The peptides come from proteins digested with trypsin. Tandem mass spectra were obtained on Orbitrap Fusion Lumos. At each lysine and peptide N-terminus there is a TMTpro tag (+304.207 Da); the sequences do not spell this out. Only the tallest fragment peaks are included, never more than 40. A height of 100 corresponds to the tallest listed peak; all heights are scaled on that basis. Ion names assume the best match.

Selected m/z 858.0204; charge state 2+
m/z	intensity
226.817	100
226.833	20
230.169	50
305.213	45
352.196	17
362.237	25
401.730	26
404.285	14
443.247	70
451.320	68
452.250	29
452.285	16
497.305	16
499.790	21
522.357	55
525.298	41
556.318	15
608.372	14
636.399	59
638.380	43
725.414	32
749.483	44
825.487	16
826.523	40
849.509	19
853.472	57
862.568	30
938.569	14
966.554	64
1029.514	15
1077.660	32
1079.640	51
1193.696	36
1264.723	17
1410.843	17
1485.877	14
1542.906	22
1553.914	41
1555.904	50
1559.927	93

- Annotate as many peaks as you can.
  451.32 y1, 522.36 y2, 636.40 y3, 749.48 y4, 862.57 y5, 1077.66 y7, 362.24 b1, 525.30 b2, 638.38 b3, 725.41 b4, 853.47 b5, 966.55 b6, 1079.64 b7, 1193.70 b8, 1264.72 b9, 497.31 a2, 849.51 precursor-17^2, 305.21 cleaved tag

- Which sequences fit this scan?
  GYLSQLLNAK
Reliability: very strong

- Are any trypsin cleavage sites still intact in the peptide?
  No site was missed.

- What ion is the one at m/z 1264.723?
  Identity of m/z 1264.723: b9 - the first 9 residues (GYLSQLLNA), charge 1+.

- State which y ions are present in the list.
  y1, y2, y3, y4, y5 and y7.

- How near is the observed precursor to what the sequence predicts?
  The computed m/z is 858.0210; the error is therefore -0.7 ppm.